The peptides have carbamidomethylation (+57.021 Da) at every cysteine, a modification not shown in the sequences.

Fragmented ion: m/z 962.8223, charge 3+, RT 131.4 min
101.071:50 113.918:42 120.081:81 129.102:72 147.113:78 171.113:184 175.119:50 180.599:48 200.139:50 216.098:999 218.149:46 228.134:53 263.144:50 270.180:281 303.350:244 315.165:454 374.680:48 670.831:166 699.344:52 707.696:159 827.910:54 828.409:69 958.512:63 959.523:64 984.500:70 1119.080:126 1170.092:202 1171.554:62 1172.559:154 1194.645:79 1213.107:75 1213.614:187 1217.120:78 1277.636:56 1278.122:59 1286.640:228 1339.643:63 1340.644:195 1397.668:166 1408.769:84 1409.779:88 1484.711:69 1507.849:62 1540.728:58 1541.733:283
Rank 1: SQVFSTAEDNQTAVTIHVLQGEAELAK
Probability correct: 90%
Not ruled out: none
Modifications: none
Molecular formula: C124H200N34O45
Monoisotopic mass: 2885.4407 Da
Mass error: +1.5 ppm
Backbone bonds with an ion: 10 of 26
Precursor neutral mass: 2885.445 Da
Labelled peaks: b2 at 216.098, b3 at 315.165, y24++ at 1286.640, y23++ M+1 at 1213.614, y21++ at 1119.080, y13 M+1 at 1409.779, y13 at 1408.769, F immonium at 120.081, y11 at 1194.645, y1 at 147.113, y23++ at 1213.107, y1-H2O at 129.102, y8-NH3 at 828.409, y9 M+1 at 959.523, y9 at 958.512, y14 at 1507.849, y24-NH3++ at 1278.122, y24-H2O++ at 1277.636, internal QV at 228.134, Q immonium at 101.071, y2-H2O at 200.139, y2 at 218.149
Looks chimeric with: VAVIGSGPAGMSCATYLLR/2 at m/z 962.00, with b2 at 171.113, y1 at 175.119, b3 at 270.180, y10 at 1171.554, y12 at 1339.643, y15 at 1540.728

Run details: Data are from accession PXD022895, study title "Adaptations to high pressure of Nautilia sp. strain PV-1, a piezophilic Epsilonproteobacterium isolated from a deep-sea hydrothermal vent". Derived from Nautilia sp. PV-1. The sample: strain: PV-1; material: cells; genome: NZ_CP026530. Peptides were generated by digestion with trypsin. Instrument | Q Exactive HF.